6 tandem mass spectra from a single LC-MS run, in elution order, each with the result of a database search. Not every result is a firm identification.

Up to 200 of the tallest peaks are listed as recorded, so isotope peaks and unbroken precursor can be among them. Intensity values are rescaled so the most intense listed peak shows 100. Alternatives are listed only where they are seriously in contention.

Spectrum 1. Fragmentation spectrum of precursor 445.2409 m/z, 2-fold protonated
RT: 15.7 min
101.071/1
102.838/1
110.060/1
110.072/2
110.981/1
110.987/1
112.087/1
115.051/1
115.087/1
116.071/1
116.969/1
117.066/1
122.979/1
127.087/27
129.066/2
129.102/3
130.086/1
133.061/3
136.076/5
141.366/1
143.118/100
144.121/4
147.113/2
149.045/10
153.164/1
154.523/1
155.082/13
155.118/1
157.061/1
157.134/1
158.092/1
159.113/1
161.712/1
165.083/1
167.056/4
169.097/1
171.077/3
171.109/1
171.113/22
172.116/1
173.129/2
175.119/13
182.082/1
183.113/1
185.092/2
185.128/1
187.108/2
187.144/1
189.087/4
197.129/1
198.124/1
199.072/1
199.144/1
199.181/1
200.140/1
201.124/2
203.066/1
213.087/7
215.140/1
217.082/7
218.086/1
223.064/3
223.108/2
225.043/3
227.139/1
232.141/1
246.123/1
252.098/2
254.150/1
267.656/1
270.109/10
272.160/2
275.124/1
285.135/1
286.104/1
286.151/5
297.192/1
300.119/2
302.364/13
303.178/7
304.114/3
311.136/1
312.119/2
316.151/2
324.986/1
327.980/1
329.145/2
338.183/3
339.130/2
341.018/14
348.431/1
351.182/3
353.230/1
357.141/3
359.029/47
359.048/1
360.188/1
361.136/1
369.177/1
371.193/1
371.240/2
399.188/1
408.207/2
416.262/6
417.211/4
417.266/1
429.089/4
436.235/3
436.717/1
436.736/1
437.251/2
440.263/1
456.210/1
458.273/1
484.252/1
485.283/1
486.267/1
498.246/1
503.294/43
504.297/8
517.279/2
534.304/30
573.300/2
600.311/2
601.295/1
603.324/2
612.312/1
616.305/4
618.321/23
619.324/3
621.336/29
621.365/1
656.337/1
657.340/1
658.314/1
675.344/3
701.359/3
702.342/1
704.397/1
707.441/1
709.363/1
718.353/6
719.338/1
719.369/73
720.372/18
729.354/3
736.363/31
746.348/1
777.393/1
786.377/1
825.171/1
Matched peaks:
175.119: y1
303.178: y2
416.262: y3
503.294: y4
618.321: y5
719.369: y6
360.188: y6(2+)
171.113: b2
272.160: b3
158.092: y1-17
286.151: y2-17
485.283: y4-18
486.267: y4-17
600.311: y5-18
601.295: y5-17
701.359: y6-18
702.342: y6-17
351.182: y6-18(2+)
254.150: b3-18
369.177: b4-18
456.210: b5-18
143.118: a2
436.235: p-18(2+)
173.129: SI-28 internal
183.113: SI-18 internal
187.144: IT-28 internal
189.087: TD-28 internal
197.129: IT-18 internal
199.072: TD-18 internal
201.124: SI internal
203.066: DS internal
215.140: IT internal
217.082: TD internal
286.104: TDS-18 internal
304.114: TDS internal
316.151: DSI internal
101.071: immonium Q
112.087: immonium R-17
144.121: a2 iso1
172.116: b2 iso1
218.086: TD internal iso1
417.266: y3 iso1
436.736: p-18(2+) iso1
504.297: y4 iso1
619.324: y5 iso1
720.372: y6 iso1
First choice: GITDSIQR, probability 95%
Observed mass: 888.467 Da

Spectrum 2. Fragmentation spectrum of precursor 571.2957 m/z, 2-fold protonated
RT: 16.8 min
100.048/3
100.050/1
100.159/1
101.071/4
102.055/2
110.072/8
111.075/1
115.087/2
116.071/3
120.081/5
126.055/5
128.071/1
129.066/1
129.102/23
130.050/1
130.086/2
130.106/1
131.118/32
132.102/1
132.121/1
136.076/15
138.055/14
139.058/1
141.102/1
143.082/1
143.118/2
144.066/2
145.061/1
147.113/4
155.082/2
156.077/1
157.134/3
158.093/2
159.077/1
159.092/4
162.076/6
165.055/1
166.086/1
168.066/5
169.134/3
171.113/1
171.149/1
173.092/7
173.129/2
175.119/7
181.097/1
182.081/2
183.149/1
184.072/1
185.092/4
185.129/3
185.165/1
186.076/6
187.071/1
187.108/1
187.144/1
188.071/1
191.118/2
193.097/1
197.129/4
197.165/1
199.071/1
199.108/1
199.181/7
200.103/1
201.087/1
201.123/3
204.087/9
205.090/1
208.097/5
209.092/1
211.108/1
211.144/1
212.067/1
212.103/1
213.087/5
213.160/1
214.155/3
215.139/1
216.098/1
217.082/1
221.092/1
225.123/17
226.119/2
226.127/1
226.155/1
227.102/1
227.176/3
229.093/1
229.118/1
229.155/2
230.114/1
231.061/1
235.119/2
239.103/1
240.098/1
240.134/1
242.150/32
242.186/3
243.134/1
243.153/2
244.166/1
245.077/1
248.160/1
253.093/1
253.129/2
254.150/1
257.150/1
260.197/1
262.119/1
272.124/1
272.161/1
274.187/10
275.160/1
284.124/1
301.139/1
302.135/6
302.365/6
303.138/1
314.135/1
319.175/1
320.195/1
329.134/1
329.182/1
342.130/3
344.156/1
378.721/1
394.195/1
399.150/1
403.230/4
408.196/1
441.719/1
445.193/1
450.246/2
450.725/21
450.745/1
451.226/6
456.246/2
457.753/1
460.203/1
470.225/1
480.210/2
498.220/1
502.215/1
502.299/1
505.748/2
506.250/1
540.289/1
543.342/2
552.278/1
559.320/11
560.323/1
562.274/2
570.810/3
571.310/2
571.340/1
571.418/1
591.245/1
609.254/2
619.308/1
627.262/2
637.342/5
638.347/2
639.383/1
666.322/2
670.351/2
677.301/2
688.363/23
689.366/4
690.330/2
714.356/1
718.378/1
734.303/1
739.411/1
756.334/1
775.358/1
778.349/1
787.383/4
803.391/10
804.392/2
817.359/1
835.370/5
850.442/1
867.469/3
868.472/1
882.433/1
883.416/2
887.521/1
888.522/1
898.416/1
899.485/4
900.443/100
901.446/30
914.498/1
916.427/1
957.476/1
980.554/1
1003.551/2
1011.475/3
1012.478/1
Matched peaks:
175.119: y1
274.187: y2
403.230: y3
502.299: y4
559.320: y5
688.363: y6
803.391: y7
900.443: y8
450.725: y8(2+)
242.150: b2
158.093: y1-17
670.351: y6-18
882.433: y8-18
883.416: y8-17
441.719: y8-18(2+)
1011.475: y9-17
505.748: y9-18(2+)
225.123: b2-17
214.155: a2
159.077: EG-28 internal
185.092: PD-28 internal
187.071: EG internal
201.123: VE-28 internal
211.108: VE-18 internal
213.087: PD internal
217.082: DE-28 internal
226.119: QP internal
229.118: VE internal
245.077: DE internal
342.130: PDE internal
399.150: PDEG internal
498.220: PDEGV internal
627.262: PDEGVE internal
101.071: immonium Q
102.055: immonium E
226.127: b2-17 iso1
243.153: b2 iso1
451.226: y8(2+) iso1
506.250: y9-18(2+) iso1
560.323: y5 iso1
689.366: y6 iso1
804.392: y7 iso1
901.446: y8 iso1
1012.478: y9-17 iso1
First choice: LQPDEGVEVR, probability 98%
From protein: Glucose-6-phosphate 1-dehydrogenase (zwf, A0AAN5Q0L9)
Organism: Legionella pneumophila
Observed mass: 1140.577 Da
Likely interfering peptide: SGYGTDSWNR (2+), giving b2 145.061, y4 562.274, y5 677.301, y6 778.349, y7 835.370

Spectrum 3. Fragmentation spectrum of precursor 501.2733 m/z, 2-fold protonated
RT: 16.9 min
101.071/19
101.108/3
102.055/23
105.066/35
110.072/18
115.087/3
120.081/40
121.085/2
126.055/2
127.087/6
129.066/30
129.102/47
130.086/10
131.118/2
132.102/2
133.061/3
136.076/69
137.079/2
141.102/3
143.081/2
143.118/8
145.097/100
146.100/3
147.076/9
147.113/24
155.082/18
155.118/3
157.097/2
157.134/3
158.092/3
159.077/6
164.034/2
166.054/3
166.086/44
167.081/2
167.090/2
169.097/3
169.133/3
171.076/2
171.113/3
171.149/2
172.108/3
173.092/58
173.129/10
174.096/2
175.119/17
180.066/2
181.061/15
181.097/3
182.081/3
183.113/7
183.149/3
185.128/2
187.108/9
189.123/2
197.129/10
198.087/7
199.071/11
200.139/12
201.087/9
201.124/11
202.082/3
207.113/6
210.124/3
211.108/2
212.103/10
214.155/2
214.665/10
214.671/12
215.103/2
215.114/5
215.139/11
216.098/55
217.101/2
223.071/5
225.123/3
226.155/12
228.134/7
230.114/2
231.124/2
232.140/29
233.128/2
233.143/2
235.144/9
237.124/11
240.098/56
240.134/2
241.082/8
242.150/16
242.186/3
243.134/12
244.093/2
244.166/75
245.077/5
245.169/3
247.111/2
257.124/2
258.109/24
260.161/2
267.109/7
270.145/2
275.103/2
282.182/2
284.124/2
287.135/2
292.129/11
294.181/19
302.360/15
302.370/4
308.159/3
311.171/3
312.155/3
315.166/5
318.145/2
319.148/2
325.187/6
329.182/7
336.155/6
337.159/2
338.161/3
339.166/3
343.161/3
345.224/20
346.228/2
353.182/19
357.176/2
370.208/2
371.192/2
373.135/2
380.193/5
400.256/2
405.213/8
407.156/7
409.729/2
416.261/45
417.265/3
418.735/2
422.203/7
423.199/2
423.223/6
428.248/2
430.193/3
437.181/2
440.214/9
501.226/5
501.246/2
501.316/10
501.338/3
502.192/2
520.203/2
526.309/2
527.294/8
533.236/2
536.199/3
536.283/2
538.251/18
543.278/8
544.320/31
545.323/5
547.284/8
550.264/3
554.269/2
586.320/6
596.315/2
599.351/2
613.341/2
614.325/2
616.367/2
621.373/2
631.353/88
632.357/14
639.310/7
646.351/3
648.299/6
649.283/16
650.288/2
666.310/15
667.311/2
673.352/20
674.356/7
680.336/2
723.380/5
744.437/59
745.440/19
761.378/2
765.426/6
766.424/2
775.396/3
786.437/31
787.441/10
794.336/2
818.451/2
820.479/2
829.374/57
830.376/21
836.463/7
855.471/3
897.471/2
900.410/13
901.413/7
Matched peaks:
175.119: y1
232.140: y2
345.224: y3
416.261: y4
544.320: y5
631.353: y6
744.437: y7
258.109: b2
371.192: b3
158.092: y1-17
215.114: y2-17
527.294: y5-17
613.341: y6-18
614.325: y6-17
855.471: y8-17
240.098: b2-18
241.082: b2-17
353.182: b3-18
440.214: b4-18
639.310: b6-18
102.055: a1
230.114: a2
242.150: AIG internal
287.135: SQA internal
311.171: QLS-18 internal
329.182: QLS internal
370.208: QAIG internal
101.071: immonium Q
233.143: y2 iso1
346.228: y3 iso1
417.265: y4 iso1
545.323: y5 iso1
632.357: y6 iso1
745.440: y7 iso1
First choice: EQLSQAIGR, probability 99%
From protein: Transcription termination/antitermination protein NusA (nusA, A0A2S6EU60)
Organism: Legionella pneumophila
Observed mass: 1000.532 Da
Likely interfering peptide: TAYQDEFK (2+), giving y1 147.113, b2 173.092, y2 294.181, b3 336.155, y3 423.223, y4 538.251, y5 666.310, y6 829.374, y7 900.410

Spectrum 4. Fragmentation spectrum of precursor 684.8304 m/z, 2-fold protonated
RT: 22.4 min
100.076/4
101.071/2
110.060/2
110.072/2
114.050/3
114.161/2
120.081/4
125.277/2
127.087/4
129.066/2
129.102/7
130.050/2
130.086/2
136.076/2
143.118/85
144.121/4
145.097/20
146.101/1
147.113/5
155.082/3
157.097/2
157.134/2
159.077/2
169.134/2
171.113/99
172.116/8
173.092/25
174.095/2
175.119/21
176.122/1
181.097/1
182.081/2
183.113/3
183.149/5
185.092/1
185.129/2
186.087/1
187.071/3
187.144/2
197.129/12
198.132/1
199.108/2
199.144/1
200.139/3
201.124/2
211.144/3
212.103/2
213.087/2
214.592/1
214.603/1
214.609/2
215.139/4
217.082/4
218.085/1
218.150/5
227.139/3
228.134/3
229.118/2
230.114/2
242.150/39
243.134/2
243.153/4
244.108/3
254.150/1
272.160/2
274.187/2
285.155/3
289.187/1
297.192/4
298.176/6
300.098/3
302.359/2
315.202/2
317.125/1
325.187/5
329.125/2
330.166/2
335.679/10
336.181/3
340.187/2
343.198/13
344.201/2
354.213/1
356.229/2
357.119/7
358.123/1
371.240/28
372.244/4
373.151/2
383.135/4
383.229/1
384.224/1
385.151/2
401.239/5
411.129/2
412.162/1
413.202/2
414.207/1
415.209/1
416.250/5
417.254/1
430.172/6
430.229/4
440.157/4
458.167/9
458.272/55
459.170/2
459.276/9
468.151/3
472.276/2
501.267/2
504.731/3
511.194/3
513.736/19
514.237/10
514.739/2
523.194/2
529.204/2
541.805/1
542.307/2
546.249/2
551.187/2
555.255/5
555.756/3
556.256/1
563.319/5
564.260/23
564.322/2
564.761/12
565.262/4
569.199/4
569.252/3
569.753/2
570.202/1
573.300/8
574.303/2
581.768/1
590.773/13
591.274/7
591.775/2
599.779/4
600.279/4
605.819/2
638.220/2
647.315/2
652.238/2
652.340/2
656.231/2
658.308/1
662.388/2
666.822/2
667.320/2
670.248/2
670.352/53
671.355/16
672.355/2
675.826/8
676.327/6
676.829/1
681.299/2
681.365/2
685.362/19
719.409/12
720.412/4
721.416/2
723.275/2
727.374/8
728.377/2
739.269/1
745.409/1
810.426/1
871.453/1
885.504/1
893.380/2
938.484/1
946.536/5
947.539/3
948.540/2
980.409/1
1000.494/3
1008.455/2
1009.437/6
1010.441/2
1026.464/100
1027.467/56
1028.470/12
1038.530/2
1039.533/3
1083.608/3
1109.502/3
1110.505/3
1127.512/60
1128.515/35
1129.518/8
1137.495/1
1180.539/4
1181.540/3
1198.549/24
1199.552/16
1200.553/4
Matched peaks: no ion series assigned
First choice: no confident match
Observed mass: 1367.646 Da

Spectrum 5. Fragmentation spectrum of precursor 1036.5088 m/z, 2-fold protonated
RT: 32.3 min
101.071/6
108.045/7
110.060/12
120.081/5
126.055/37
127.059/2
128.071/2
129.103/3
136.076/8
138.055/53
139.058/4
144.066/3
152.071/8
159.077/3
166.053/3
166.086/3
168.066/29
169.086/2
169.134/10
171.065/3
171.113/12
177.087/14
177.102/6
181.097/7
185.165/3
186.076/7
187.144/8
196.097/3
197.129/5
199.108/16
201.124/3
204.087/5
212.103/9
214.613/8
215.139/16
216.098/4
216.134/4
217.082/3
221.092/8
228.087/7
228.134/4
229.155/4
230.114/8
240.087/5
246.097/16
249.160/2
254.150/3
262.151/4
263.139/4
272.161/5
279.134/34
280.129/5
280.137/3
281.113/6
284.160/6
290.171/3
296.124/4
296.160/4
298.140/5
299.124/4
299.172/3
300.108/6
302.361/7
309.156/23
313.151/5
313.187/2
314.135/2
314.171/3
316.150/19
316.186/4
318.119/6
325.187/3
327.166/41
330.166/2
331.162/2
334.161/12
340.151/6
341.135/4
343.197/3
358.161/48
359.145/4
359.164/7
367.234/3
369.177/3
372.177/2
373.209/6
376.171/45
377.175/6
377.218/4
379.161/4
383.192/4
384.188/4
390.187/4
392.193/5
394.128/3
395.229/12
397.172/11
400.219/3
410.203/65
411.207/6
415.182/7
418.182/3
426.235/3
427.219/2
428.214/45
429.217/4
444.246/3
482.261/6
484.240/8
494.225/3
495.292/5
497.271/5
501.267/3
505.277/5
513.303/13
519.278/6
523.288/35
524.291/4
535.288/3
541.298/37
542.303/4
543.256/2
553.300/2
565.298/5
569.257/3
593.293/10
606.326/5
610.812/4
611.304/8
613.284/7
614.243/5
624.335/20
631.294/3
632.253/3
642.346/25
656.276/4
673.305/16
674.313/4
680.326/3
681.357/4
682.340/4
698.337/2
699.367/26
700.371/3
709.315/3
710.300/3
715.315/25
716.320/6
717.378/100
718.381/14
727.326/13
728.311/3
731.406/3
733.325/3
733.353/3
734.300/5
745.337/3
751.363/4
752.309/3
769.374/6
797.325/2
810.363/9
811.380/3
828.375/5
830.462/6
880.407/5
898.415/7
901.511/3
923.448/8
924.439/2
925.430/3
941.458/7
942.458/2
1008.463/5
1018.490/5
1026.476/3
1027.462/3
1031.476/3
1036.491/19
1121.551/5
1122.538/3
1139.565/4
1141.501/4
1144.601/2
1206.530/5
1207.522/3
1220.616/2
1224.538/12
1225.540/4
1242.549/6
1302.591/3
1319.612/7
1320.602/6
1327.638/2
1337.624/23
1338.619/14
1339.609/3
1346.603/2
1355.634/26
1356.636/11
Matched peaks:
177.087: y2
290.171: y3
519.278: y5
717.378: y7
830.462: y8
217.082: b2
314.135: b3
415.182: b4
611.304: b6
698.337: b7
769.374: b8
898.415: b9
1027.462: b10
1141.501: b11
1242.549: b12
1355.634: b13
159.077: y2-18
272.161: y3-18
373.209: y4-18
501.267: y5-18
699.367: y7-18
296.124: b3-18
397.172: b4-18
494.225: b5-18
593.293: b6-18
680.326: b7-18
751.363: b8-18
880.407: b9-18
1224.538: b12-18
1337.624: b13-18
1327.638: a13
284.160: PVS internal
296.160: PTP internal
309.156: PTQ-18 internal
313.151: TQT-18 internal
316.186: TLT internal
325.187: QTL-18 internal
327.166: PTQ internal
331.162: TQT internal
343.197: QTL internal
383.192: SPTP internal
395.229: PTPV internal
426.235: NTIP internal
428.214: PTQT internal
444.246: TQTL internal
482.261: PTPVS internal
484.240: PVSAE internal
541.298: PTQTL internal
553.300: PTPVSA internal
613.284: PVSAEE internal
642.346: PTQTLT internal
101.071: immonium Q
429.217: PTQT internal iso1
542.303: PTQTL internal iso1
700.371: y7-18 iso1
718.381: y7 iso1
1225.540: b12-18 iso1
1338.619: b13-18 iso1
1356.636: b13 iso1
First choice: ESPTPVSAEENTIPTQTLTG, probability 90%
From protein: Microtubule-binding protein (JBJ86_07520, A0AAN5PFR1)
Organism: Legionella pneumophila
Observed mass: 2071.003 Da

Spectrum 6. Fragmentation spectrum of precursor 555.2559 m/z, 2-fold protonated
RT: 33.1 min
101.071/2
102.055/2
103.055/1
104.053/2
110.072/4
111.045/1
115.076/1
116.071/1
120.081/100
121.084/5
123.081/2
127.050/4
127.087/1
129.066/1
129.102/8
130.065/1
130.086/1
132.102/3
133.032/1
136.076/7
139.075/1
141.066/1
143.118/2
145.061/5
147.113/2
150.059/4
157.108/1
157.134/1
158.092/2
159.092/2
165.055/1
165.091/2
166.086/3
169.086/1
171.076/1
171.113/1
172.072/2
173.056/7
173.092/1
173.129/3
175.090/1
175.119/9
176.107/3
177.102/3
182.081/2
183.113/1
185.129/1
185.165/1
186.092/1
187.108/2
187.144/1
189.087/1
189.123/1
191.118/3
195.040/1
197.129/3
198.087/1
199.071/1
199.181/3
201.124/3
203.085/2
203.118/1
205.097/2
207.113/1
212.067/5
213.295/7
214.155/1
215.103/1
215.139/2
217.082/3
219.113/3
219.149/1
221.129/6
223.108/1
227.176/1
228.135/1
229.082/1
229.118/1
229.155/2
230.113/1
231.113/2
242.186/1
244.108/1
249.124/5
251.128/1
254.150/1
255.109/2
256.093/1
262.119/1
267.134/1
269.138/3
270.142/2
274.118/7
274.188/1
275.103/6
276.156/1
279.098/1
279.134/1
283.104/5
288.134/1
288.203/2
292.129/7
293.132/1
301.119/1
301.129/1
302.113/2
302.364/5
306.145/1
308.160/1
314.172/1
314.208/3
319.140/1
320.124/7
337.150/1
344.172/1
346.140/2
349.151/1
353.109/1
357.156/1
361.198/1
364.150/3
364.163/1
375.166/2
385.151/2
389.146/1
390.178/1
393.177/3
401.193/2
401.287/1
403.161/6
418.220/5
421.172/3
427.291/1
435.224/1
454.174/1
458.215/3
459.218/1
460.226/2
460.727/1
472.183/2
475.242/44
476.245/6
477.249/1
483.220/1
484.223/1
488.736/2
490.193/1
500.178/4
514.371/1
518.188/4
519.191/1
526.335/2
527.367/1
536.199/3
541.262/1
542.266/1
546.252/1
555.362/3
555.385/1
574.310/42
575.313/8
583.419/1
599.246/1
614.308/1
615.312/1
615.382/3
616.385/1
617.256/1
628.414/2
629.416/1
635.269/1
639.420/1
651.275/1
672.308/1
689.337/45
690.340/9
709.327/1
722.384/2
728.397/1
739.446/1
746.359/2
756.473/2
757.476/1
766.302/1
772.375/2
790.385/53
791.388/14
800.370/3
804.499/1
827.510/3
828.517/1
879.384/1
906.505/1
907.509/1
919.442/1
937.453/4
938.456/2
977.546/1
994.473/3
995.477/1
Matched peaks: no ion series assigned
First choice: unknown
Observed mass: 1108.497 Da

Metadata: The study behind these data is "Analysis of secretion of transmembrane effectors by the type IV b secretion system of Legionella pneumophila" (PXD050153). The sample material stems from Legionella pneumophila. Sucrose gradient membrane fractionation into 12 fractions, optional 8 M urea extraction, SDS-PAGE, in-gel trypsin/chymotrypsin digestion; Easy-nLC 1200 reversed phase 57 or 87 min gradient, Q Exactive HF data-dependent HCD. Protein cleavage by trypsin. Ions fragmented via HCD.